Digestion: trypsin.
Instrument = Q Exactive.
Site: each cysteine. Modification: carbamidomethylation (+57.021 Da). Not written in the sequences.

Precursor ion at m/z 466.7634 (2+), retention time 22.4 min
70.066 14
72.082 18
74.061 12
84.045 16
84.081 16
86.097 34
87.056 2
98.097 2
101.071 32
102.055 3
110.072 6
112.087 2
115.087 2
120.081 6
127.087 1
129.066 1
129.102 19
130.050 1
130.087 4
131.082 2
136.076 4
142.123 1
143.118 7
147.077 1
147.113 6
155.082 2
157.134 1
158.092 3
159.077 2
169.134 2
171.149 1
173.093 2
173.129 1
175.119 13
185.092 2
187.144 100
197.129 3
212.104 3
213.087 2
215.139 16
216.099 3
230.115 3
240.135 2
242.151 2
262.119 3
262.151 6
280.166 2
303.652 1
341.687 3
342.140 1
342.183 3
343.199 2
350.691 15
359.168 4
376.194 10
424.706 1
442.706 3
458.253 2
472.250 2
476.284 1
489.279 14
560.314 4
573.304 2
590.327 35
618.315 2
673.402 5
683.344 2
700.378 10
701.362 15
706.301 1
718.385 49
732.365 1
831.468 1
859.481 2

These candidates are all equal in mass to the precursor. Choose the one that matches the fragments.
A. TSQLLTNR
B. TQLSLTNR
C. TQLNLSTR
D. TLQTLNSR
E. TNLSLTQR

D (TLQTLNSR).

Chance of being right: 99%
Labelled peaks: 187.14 [a2], 718.39 [y6], 590.33 [y5], 86.10 [Imm-L/I], 101.07 [Imm-Q], 84.05 [Imm-Q-NH3], 215.14 [b2], 350.69 [y6-H2O^2], 701.36 [y6-NH3], 489.28 [y4], 175.12 [y1], 74.06 [a1], 376.19 [y3], 700.38 [y6-H2O], 262.15 [y2], 359.17 [y3-NH3], 158.09 [y1-NH3], 212.10 [internal QT-H2O], 197.13 [b2-H2O], 230.12 [internal QT], 458.25 [parent-NH3^2], 343.20 [b3], 472.25 [y4-NH3], 112.09 [Imm-R-NH3], 573.30 [y5-NH3], 242.15 [internal LQ], 87.06 [Imm-N], 831.47 [y7]